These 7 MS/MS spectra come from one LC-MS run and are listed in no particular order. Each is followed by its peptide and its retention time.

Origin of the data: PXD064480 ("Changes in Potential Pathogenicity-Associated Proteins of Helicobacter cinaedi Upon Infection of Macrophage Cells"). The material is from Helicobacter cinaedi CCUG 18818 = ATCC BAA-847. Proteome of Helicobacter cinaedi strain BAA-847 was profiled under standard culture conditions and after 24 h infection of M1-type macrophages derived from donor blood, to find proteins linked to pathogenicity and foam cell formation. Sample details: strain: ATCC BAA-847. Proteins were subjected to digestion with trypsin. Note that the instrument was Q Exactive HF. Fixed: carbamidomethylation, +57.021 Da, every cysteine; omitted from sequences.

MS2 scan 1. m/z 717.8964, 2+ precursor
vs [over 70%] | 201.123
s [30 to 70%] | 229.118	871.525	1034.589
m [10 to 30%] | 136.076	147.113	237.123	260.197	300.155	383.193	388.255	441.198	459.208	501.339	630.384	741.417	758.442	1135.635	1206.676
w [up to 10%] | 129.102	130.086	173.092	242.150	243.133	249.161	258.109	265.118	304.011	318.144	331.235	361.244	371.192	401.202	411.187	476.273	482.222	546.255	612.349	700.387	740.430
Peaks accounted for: {"y1-H2O": 129.10, "y1-NH3": 130.09, "Imm-Y": 136.08, "y1": 147.11, "int(AT)": 173.09, "a2": 201.12, "b2": 229.12, "int(TY-CO)": 237.12, "int(LQ)": 242.15, "int(EL)": 243.13, "int(QE)": 258.11, "y2": 260.20, "int(TY)": 265.12, "b3": 300.16, "y3": 331.24, "int(LQE)": 371.19, "b4-H2O": 383.19, "y4": 388.26, "b4": 401.20, "y5": 501.34, "b5-H2O": 546.26, "y6": 630.38, "y7-H2O": 740.43, "y7-NH3": 741.42, "y7": 758.44, "y8": 871.53, "y9": 1034.59, "y10": 1135.64, "y11": 1206.68}
Possible peptides: {"DLATYLQELGALK": "confident"}
Retention time: 123.2 min

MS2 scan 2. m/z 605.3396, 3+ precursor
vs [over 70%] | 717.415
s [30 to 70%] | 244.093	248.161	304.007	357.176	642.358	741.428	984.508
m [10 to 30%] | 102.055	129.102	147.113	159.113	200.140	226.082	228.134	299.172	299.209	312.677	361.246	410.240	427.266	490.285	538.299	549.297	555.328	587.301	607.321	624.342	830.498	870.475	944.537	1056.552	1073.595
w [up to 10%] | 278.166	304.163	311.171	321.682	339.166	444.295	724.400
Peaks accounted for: {"Imm-E": 102.06, "y1-H2O": 129.10, "y1": 147.11, "b2": 200.14, "int(EN-H2O)": 226.08, "int(VQ)": 228.13, "int(EN)": 244.09, "y2": 248.16, "b5++": 278.17, "int(AVQ)": 299.17, "b3": 299.21, "b6-H2O++": 312.68, "b6++": 321.68, "int(ENL-H2O)": 339.17, "int(ENL)": 357.18, "y3": 361.25, "b4-NH3": 410.24, "b4": 427.27, "y4": 490.29, "b5-NH3": 538.30, "b10++": 549.30, "b5": 555.33, "y5-NH3": 587.30, "b6-H2O": 624.34, "b6": 642.36, "y6": 717.42, "b7-NH3": 724.40, "b7": 741.43, "y7": 830.50, "b8": 870.48, "y8": 944.54, "b9": 984.51, "y9-NH3": 1056.55, "y9": 1073.60}
Possible peptides: {"KAVQQSVENLLNELTK": "confident"}
Retention time: 110.9 min

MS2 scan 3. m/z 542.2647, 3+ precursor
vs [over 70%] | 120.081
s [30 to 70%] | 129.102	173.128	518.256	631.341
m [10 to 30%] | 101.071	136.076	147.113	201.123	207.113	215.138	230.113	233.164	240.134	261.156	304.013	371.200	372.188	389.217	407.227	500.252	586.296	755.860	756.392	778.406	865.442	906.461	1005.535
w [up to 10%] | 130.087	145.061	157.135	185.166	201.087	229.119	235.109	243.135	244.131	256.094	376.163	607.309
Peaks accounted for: {"Imm-Q": 101.07, "Imm-F": 120.08, "y1-H2O": 129.10, "y1-NH3": 130.09, "b2": 145.06, "y1": 147.11, "int(SL-CO)": 173.13, "int(SL)": 201.12, "int(SF-CO)": 207.11, "int(LE-CO)": 215.14, "int(LD)": 229.12, "int(TQ)": 230.11, "int(SF)": 235.11, "b3-H2O": 240.13, "int(LE)": 243.14, "y2-NH3": 244.13, "y2": 261.16, "y3-NH3": 372.19, "y3": 389.22, "y4-H2O": 500.25, "y4": 518.26, "y5": 631.34, "y6": 778.41, "y7": 865.44}
Possible peptides: {"GSLDSATQSFLEQNK": "confident"}
Retention time: 84.8 min

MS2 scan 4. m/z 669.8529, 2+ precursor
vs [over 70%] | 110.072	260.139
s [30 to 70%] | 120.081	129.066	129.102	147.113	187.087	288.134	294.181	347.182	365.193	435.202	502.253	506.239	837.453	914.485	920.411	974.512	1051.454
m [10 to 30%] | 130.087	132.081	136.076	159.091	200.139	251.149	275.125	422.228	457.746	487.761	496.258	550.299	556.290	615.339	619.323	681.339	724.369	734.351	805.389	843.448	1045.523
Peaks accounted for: {"Imm-H": 110.07, "Imm-F": 120.08, "y1-H2O": 129.10, "y1-NH3": 130.09, "y1": 147.11, "a2": 200.14, "int(LH)": 251.15, "int(HH)": 275.13, "y2": 294.18, "b3-H2O": 347.18, "b3": 365.19, "b7++": 422.23, "b8++": 457.75, "y8++": 487.76, "y4": 496.26, "b4": 502.25, "y9++": 556.29, "b5": 615.34, "y6": 724.37, "y7": 837.45, "b7": 843.45, "b8": 914.49, "y8": 974.51, "b9": 1045.52}
Possible peptides: {"NLHHIVEAMFK": "confident"}
Retention time: 76.9 min

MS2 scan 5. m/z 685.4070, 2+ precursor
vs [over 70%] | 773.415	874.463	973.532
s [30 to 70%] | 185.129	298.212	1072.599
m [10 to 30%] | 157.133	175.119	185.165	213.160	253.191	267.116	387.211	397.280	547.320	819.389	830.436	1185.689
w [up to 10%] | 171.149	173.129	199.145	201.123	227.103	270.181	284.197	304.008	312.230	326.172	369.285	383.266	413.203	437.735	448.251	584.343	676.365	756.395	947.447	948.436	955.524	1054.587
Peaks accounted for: {"a2": 157.13, "int(VV-CO)": 171.15, "int(VT-CO)": 173.13, "y1": 175.12, "b2": 185.13, "int(IV-CO)": 185.17, "int(VV)": 199.15, "int(VT)": 201.12, "int(IV)": 213.16, "int(PE)": 227.10, "b3": 298.21, "int(IVV)": 312.23, "int(PEV)": 326.17, "a4": 369.29, "y7++": 387.21, "b4": 397.28, "int(PEVS)": 413.20, "y8++": 437.74, "y4": 448.25, "y5": 547.32, "y11-H2O++": 584.34, "y6": 676.37, "y7-NH3": 756.40, "y7": 773.42, "y8": 874.46, "y9-H2O": 955.52, "y9": 973.53, "y10-H2O": 1054.59, "y10": 1072.60, "y11": 1185.69}
Possible peptides: {"ALIVVTPEVSSVR": "confident"}
Retention time: 92.2 min

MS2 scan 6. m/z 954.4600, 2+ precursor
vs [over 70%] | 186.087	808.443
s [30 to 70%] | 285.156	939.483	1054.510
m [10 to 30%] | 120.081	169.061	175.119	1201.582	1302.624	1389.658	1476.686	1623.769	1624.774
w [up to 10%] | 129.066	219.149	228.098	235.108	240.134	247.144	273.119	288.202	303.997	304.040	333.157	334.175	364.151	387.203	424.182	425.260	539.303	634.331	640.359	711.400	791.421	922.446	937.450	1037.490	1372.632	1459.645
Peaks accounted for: {"Imm-F": 120.08, "b2-NH3": 169.06, "y1": 175.12, "b2": 186.09, "int(VF-CO)": 219.15, "int(FS)": 235.11, "int(VF)": 247.14, "b3": 285.16, "y2": 288.20, "int(VFS)": 334.18, "int(TFD)": 364.15, "y3": 425.26, "y4": 539.30, "int(PATNHI)": 634.33, "y5": 640.36, "y7-NH3": 791.42, "y7": 808.44, "y8": 939.48, "y9-NH3": 1037.49, "y9": 1054.51, "y10": 1201.58, "y11": 1302.62, "y12-NH3": 1372.63, "y12": 1389.66, "y13": 1476.69, "y14": 1623.77, "y14 isotope": 1624.77}
Possible peptides: {"GQVFSSTFDMPATNHIR": "confident"}
Retention time: 84.5 min

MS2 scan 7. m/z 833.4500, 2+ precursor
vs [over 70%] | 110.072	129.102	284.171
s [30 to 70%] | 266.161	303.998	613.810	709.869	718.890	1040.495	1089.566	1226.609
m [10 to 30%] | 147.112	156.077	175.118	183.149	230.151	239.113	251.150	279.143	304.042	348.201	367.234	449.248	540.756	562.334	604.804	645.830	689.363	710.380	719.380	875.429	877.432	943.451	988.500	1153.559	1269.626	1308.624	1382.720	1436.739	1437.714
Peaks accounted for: {"Imm-H": 110.07, "y1-H2O": 129.10, "y1": 147.11, "b2": 230.15, "int(HT)": 239.11, "int(IH)": 251.15, "y2-H2O": 266.16, "y2": 284.17, "int(PIH)": 348.20, "int(PIHT)": 449.25, "int(PIHTL)": 562.33, "y10-H2O++": 604.80, "y10++": 613.81, "y5": 689.36, "y12-H2O++": 709.87, "y12-NH3++": 710.38, "y12++": 718.89, "y7": 875.43, "y8": 988.50, "y9": 1089.57, "y10": 1226.61, "b11": 1269.63, "b12": 1382.72, "y12": 1436.74}
Possible peptides: {"TKPIHTLADEYIHK": "confident"}
Retention time: 51.4 min